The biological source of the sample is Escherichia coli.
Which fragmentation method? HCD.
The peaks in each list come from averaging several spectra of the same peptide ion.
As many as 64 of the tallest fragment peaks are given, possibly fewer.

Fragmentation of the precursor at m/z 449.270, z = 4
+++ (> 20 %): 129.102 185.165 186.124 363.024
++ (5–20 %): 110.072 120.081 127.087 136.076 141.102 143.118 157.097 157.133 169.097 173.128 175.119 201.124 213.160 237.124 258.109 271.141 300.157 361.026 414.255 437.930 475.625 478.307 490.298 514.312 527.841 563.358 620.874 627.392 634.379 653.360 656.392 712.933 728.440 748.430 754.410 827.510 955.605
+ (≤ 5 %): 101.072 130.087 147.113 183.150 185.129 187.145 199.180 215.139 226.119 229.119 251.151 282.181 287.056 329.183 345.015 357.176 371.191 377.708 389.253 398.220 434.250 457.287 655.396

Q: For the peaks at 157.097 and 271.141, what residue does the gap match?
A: For a gap of 114.044, the match is asparagine (N), with residue mass 114.043.

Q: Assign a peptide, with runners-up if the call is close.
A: GVNVLADAVKVTLGPKGR
Conf.: very strong

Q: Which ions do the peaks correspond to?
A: 129.102 [a2] | 186.124 [int KG] | 185.165 [int VL-CO] | 728.440 [y7] | 656.392 [y13 2+] | 712.933 [y14 2+] | 827.510 [y8] | 201.124 [int VT] | 514.312 [y5] | 157.097 [b2] | 478.307 [y9 2+] | 620.874 [y12 2+] | 955.605 [y9] | 414.255 [y8 2+] | 563.358 [y11 2+] | 258.109 [int ADA] | 437.930 [y13 3+] | 271.141 [b3] | 475.625 [y14 3+] | 157.133 [int LA-CO] | 173.128 [int VT-CO] | 627.392 [y6] | 213.160 [int VL] | 175.119 [y1] | 527.841 [y10 2+] | 300.157 [int LAD] | 185.129 [int LA] | 457.287 [y4] | 187.145 [int TL-CO] | 357.176 [int ADAV] | 215.139 [int TL] | 371.191 [int LADA]

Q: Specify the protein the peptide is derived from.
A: Chaperonin GroEL (groEL, P0A6F5), residues 19 to 36.

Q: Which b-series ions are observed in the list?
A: b2 and b3.